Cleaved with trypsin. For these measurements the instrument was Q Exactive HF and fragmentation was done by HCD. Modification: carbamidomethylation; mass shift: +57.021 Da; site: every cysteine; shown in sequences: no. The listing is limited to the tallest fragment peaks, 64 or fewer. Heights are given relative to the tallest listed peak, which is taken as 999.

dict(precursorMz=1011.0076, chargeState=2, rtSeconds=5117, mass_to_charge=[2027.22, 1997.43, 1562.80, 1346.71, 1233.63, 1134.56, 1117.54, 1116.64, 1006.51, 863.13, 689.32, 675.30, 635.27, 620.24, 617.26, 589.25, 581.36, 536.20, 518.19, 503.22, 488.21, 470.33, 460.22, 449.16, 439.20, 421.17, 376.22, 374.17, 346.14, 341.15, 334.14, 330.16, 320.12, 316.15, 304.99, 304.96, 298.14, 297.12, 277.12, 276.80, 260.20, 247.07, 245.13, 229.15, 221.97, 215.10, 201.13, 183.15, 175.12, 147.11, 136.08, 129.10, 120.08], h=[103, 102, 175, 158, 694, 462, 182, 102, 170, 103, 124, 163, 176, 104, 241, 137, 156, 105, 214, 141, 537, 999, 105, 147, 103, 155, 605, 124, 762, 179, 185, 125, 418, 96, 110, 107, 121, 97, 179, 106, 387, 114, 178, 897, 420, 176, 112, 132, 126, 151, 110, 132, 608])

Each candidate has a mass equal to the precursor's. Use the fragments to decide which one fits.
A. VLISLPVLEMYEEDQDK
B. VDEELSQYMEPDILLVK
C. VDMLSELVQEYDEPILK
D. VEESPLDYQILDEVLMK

C
Matches among the b and y ions: 1 for A, 2 for B, 11 for C and 1 for D.

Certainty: near certain
Peak assignments:
| m/z | ion |
|---|---|
| 129.10 | y1-H2O |
| 136.08 | Imm-Y |
| 147.11 | y1 |
| 215.10 | b2 |
| 260.20 | y2 |
| 330.16 | int LSE |
| 346.14 | b3 |
| 421.17 | int QEY |
| 470.33 | y4 |
| 536.20 | int QEYD |
| 581.36 | y5-H2O |
| 675.30 | b6 |
| 1006.51 | y8 |
| 1117.54 | y9-NH3 |
| 1134.56 | y9 |
| 1233.63 | y10 |
| 1346.71 | y11 |
| 1562.80 | y13 |